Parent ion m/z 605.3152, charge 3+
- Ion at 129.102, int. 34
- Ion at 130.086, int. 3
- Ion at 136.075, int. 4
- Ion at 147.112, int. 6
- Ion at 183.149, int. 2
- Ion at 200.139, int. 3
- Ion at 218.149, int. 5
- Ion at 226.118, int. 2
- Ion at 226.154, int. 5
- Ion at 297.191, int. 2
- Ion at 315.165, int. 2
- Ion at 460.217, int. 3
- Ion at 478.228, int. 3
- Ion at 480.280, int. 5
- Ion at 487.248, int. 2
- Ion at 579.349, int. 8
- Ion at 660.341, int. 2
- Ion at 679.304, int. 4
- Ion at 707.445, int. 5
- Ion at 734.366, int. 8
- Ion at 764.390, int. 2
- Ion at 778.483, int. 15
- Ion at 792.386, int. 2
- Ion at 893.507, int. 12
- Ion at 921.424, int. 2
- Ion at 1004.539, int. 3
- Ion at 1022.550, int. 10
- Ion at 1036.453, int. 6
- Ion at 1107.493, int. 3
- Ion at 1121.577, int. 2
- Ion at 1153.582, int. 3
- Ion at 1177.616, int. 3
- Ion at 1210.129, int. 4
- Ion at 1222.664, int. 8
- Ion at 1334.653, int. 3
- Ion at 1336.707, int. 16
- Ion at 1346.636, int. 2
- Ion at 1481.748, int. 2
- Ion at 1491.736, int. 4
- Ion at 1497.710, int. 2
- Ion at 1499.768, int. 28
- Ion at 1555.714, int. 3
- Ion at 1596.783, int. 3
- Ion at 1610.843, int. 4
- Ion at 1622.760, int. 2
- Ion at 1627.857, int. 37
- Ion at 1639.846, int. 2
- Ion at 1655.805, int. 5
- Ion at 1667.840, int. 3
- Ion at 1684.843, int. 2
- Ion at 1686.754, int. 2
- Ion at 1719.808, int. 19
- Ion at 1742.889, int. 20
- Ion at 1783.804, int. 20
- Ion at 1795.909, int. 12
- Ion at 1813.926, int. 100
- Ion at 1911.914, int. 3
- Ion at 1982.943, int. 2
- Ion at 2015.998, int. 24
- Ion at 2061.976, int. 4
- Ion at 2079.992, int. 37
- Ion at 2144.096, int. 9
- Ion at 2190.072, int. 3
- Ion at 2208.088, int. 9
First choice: ADKYNSLEDAKVYVAK
Estimated confidence: 0.99
Also possible: none
Modified residues: none
Monoisotopic mass: 1812.9258 Da
Error: -1.1 ppm
Explained intensity: 65%
Bonds covered: 15 of 15
Protein match: Thioredoxin domain-containing protein 5 (TXNDC5, A0A3Q1LUG9)
Protein positions: 108-123
Organism: Bos taurus
Measured neutral mass: 1812.924 Da
Stretches of unproven order: none
Interpreted peaks: {"y1+": 147.112, "y2+": 218.149, "y4+": 480.280, "y5+": 579.349, "y6+": 707.445, "y7+": 778.483, "y8+": 893.507, "y9+": 1022.550, "y11+": 1222.664, "y12+": 1336.707, "y13+": 1499.768, "y14+": 1627.857, "y15+": 1742.889, "b3+": 315.165, "b4+": 478.228, "b6+": 679.304, "b7+": 792.386, "b8+": 921.424, "b9+": 1036.453, "b10+": 1107.493, "b12+": 1334.653, "b13+": 1497.710, "b14+": 1596.783, "y1-H2O+": 129.102, "y1-NH3+": 130.086, "y2-H2O+": 200.139, "y9-H2O+": 1004.539, "y12-NH3++": 660.341, "y13-H2O+": 1481.748, "y14-NH3+": 1610.843, "b4-H2O+": 460.217, "a7+": 764.390, "precursor+": 1813.926, "immonium Y": 136.075}

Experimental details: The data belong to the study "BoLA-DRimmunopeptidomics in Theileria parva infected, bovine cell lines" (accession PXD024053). The sample was sourced from Bos taurus. Protease: none.